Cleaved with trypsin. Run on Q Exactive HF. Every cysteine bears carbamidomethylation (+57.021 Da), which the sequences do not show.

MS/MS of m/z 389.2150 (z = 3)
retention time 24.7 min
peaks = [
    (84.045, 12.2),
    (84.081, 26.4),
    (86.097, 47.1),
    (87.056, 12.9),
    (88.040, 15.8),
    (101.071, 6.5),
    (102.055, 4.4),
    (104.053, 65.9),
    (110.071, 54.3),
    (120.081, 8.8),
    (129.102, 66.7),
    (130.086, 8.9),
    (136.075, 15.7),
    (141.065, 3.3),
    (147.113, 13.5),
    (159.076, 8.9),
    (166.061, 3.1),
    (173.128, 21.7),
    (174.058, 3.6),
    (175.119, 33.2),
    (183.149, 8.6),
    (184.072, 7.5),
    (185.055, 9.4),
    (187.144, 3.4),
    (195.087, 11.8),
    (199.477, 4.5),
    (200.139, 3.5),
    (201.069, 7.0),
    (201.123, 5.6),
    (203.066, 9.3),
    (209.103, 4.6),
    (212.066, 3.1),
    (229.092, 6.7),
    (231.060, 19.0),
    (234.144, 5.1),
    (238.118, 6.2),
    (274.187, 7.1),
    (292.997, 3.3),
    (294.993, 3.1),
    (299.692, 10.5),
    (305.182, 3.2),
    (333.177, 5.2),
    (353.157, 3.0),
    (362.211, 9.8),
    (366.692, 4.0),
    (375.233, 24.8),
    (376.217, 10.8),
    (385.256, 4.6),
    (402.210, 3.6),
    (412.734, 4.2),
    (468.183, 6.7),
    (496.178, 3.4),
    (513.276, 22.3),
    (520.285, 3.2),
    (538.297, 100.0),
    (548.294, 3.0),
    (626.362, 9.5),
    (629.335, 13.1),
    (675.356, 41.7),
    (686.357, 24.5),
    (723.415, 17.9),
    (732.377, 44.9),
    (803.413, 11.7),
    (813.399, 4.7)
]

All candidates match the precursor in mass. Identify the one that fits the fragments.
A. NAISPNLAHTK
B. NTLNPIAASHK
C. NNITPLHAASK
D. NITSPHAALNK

C = NNITPLHAASK. Ion types: b and y; matched: 1 for A, 5 for B, 10 for C and 2 for D.

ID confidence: 99%
Peak annotations: {"imm(K-NH3)": 84.08, "imm(L/I)": 86.10, "a1": 87.06, "imm(H)": 110.07, "y1-H2O": 129.10, "y1-NH3": 130.09, "y1": 147.11, "b2-NH3": 212.07, "b2": 229.09, "y2": 234.14, "y3": 305.18, "y7++": 362.21, "y4": 376.22, "y8++": 412.73, "y5": 513.28, "y6": 626.36, "y7": 723.42}
Apparently also in the isolation window: MDDAGHYTVR, 3+, precursor 388.84. Ions: y1 175.12, y2 274.19, y3 375.23, y4 538.30, y5 675.36, y6 732.38, y7 803.41